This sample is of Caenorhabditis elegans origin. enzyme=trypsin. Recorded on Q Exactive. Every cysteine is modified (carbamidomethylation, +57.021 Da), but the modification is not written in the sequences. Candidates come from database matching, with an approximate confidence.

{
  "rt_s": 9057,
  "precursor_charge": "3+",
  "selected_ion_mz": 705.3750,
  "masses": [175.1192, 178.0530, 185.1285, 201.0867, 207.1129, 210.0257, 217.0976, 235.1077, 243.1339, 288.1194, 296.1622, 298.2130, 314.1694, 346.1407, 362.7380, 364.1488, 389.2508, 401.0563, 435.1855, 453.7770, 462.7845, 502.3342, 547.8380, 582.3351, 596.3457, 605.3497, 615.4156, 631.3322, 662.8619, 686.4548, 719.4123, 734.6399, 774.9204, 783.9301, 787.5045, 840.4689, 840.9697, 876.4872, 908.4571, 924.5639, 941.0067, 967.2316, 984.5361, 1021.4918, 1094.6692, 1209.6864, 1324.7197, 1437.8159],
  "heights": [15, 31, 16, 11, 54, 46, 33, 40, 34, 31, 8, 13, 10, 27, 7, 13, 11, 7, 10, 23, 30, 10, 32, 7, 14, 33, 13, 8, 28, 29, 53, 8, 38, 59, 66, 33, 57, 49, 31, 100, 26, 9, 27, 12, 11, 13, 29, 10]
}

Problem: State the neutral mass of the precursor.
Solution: Using (m/z − 1.00728) × 3, the mass is 2113.103 Da.

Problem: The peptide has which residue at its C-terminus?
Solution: The residue is arginine (R).

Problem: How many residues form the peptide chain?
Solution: It has 19 residues.

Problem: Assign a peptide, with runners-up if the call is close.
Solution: FSEALELDDGIHTALLTLR
Conf.: very strong, 99%

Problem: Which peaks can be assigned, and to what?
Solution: y8 (924.5639), y7 (787.5045), y14 2+ (783.9301), y15 2+ iso1 (840.9697), a2 (207.1129), y13 2+ (719.4123), b2 (235.1077), y14-H2O 2+ (774.9204), internal-LE (243.1339), y15 2+ (840.4689), y11 2+ (605.3497), b2-H2O (217.0976), y10 2+ (547.8380), internal-SEA (288.1194), y8 2+ (462.7845), y6 (686.4548), y12 (1324.7197), y12 2+ (662.8619), b3-H2O (346.1407), y8-H2O 2+ (453.7770), internal-AL (185.1285), y1 (175.1192), y11-H2O 2+ (596.3457), y11 (1209.6864), b3 (364.1488), internal-ALL (298.2130), y5 (615.4156), internal-EA (201.0867), y3 (389.2508), y10 (1094.6692), y4 (502.3342), internal-EAL (314.1694), b4 (435.1855), y13 (1437.8159), internal-EAL-H2O (296.1622)

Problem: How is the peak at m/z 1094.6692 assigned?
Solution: The peak at m/z 1094.6692 is the ion y10, which here means the last 10 residues (GIHTALLTLR), charge 1+.

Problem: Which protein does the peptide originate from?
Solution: Proteasome subunit alpha type-2 (pas-2, Q27488), residues 176 to 194.

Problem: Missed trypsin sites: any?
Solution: No missed sites.